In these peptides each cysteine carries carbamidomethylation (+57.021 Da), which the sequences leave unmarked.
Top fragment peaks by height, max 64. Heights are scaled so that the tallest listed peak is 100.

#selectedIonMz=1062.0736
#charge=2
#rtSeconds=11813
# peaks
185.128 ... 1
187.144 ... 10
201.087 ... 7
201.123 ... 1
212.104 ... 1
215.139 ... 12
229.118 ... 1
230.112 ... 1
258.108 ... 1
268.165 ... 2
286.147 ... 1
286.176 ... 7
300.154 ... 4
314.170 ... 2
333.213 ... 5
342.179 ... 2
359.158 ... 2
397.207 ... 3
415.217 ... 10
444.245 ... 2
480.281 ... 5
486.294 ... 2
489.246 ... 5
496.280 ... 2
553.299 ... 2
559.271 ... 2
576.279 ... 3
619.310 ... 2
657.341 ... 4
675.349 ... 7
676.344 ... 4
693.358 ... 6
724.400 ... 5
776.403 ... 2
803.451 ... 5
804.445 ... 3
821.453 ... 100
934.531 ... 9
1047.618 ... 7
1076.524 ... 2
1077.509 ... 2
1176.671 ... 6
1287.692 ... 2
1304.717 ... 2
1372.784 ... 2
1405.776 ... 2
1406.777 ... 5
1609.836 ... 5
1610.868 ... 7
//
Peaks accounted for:
* 821.453 = y7
* 215.139 = b2
* 187.144 = a2
* 415.217 = b4
* 934.531 = y8
* 286.176 = b3
* 1047.618 = y9
* 675.349 = internal PPFFSV
* 201.087 = internal AE
* 1176.671 = y10
* 489.246 = internal PPFF
* 724.400 = y6
* 803.451 = y7-H2O
* 480.281 = y4
* 333.213 = y3
* 300.154 = internal AEV
* 397.207 = b4-H2O
* 576.279 = internal PPFFS
* 1304.717 = y11
* 359.158 = internal TQE
* 1405.776 = y12
* 1287.692 = y11-NH3
* 553.299 = b6-H2O
* 1076.524 = b10
* 496.280 = b5-H2O
* 342.179 = internal PPF
* 268.165 = b3-H2O
* 314.170 = internal LAE
* 258.108 = internal QE
* 230.112 = internal TQ
* 201.123 = internal EV-CO
* 185.128 = internal LA
* 229.118 = internal EV
* 212.104 = internal TQ-H2O
Candidate: TLAEVGFTQEIIPPFFSVK
Est. probability: 99%
PTMs: none | Molecular formula: C102H155N21O28 | Bonds covered: 12 of 18 | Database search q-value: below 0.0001 | From protein: Carbamoyl phosphate synthase large chain (carB, P38100) | Species: Pseudomonas aeruginosa | Observed mass: 2122.133 Da | Order not shown by the fragments: T1-L2, V5-F7, P14-F15, S17-K19

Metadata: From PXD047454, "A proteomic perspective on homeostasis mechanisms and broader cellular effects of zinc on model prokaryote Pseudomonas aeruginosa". The sample material stems from Pseudomonas aeruginosa PAO1. Recorded for this sample: material: cells; medium: M9 minimal medium; time: 16 h (mid-log phase). Proteins were subjected to digestion with trypsin. Mass spectrometer used: Q Exactive.